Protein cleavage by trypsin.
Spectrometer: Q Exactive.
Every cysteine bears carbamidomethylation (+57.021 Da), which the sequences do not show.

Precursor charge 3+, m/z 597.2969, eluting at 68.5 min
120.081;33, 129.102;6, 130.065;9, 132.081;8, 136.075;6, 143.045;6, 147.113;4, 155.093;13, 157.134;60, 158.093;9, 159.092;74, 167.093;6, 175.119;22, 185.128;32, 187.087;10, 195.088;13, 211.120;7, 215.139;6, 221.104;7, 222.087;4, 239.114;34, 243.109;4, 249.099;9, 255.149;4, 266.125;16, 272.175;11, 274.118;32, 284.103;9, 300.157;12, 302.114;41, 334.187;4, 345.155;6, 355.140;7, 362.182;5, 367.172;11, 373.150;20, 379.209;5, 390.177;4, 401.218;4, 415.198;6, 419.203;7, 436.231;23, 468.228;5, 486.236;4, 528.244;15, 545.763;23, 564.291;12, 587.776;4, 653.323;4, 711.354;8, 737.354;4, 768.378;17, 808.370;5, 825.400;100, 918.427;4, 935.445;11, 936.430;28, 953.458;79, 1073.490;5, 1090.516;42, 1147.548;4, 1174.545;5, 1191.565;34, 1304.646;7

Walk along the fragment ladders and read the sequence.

Precursor m/z = 597.2969, charge = 3+, neutral mass = 1788.869 Da.

y series, C-terminal end first, starting from the mass of water plus a proton (19.018):
y1 175.119: +156.101 = R
y3 379.209: +204.090 = a gap that fits F + G (order open)
y4 436.231: +57.022 = G
y5 564.291: +128.060 = Q
y6 711.354: +147.063 = F
y7 768.378: +57.024 = G
y8 825.400: +57.022 = G
y9 953.458: +128.058 = Q
y10 1090.516: +137.058 = H
y11 1191.565: +101.049 = T
y12 1304.646: +113.081 = L/I
From the last y ion to the intact peptide (MH+): 485.23 = a gap that this step does not resolve

In the b series, reading runs from the N-terminus and begins at a proton (1.007):
b2 185.128: +184.121 = a gap that fits A + L/I (order open)
b3 300.157: +115.029 = D
b4 486.236: +186.079 = W

Together the steps give {184.121}DWLTHQGGFQG{204.090}R, with each open stretch written as its mass. Leu and Ile weigh the same, so both are written L.

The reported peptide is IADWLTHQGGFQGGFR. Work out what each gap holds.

Gap 184.121 -> IA (184.121)
Gap 204.090 -> GF (204.090)
Whole peptide: calculated 1788.870 Da, measured 1788.869.

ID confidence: 0.99
Assigned peaks: 175.12 is y1, 379.21 is y3, 436.23 is y4, 564.29 is y5, 711.35 is y6, 768.38 is y7, 825.40 is y8, 953.46 is y9, 1090.52 is y10, 545.76 is y10 2+, 1191.57 is y11, 1304.65 is y12, 185.13 is b2, 300.16 is b3, 486.24 is b4, 158.09 is y1-NH3, 362.18 is y3-NH3, 419.20 is y4-NH3, 808.37 is y8-NH3, 936.43 is y9-NH3, 1073.49 is y10-NH3, 1174.55 is y11-NH3, 587.78 is y11-NH3 2+, 737.35 is y13-NH3 2+, 468.23 is b4-H2O, 157.13 is a2, 211.12 is int TH-CO, 215.14 is int LT, 221.10 is int TH-H2O, 239.11 is int TH, 243.11 is int QGG, 266.13 is int HQ, 274.12 is int DW-CO, 302.11 is int DW, 367.17 is int THQ, 373.15 is int ADW, 390.18 is int QGGF, 401.22 is int WLT, 415.20 is int DWL, 120.08 is F immonium, 159.09 is W immonium